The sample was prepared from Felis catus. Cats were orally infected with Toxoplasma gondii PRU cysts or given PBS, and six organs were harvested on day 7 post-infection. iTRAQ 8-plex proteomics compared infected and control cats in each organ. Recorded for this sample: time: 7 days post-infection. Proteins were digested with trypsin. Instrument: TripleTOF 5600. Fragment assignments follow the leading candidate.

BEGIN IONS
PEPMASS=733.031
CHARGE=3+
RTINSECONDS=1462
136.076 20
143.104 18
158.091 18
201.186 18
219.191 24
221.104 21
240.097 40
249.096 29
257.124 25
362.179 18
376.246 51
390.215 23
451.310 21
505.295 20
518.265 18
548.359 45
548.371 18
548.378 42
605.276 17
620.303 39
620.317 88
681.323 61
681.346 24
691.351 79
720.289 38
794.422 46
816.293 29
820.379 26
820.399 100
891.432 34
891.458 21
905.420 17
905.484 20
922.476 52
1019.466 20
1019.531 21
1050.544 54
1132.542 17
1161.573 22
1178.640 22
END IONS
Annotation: 390.215 y3 | 518.265 y4 | 681.323 y5 | 794.422 y6 | 922.476 y7 | 1050.544 y8 | 376.246 b1 | 505.295 b2 | 620.317 b3 | 691.351 b4 | 820.399 b5 | 891.432 b6 | 158.091 y1-NH3 | 1161.573 y9-NH3 | 257.124 internal QQ | 136.076 immonium Y
Leading candidate: [+304.2054]-AEDAEAQQQQLYQQSR
Confidence in the match: 99%
Modified residues: an iTRAQ 8-plex tag on the N-terminus
Theoretical neutral mass: 2196.0714 Da
Bond coverage: 12 of 15
From protein: Uncharacterized protein (A0ABI8A4Z5)
Neutral mass: 2196.071 Da
Residues the ladder does not order: Q14-R16